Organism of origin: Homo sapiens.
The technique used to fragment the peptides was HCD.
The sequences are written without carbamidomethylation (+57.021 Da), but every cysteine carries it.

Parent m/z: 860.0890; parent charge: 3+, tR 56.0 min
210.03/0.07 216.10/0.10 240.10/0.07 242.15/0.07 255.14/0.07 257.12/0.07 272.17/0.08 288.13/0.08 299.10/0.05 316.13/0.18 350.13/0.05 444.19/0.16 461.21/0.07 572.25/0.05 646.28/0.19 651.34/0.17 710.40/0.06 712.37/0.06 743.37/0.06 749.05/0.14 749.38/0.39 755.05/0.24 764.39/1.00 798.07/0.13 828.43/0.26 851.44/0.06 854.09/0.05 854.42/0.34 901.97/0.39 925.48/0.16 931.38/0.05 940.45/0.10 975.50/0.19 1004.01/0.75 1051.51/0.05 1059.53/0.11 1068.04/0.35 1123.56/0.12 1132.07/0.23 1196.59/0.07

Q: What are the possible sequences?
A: {"WEQQGFFKPEYGRPNVSAANPR": 0.99}

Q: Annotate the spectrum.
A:
255.14  y2-NH3
257.12  internal QQ
272.17  y2
288.13  a2
316.13  b2
350.13  internal EYG
444.19  b3
461.21  internal QQGF
572.25  b4
651.34  y12 2+
712.37  y19 3+
755.05  y20 3+
764.39  y14 2+
798.07  y21 3+
828.43  y8
854.09  precursor-H2O 3+
854.42  precursor-NH3 3+
901.97  y16 2+
925.48  y9
975.50  y17 2+
1004.01  y18 2+
1059.53  y19-NH3 2+
1068.04  y19 2+
1123.56  y20-NH3 2+
1132.07  y20 2+
1196.59  y21 2+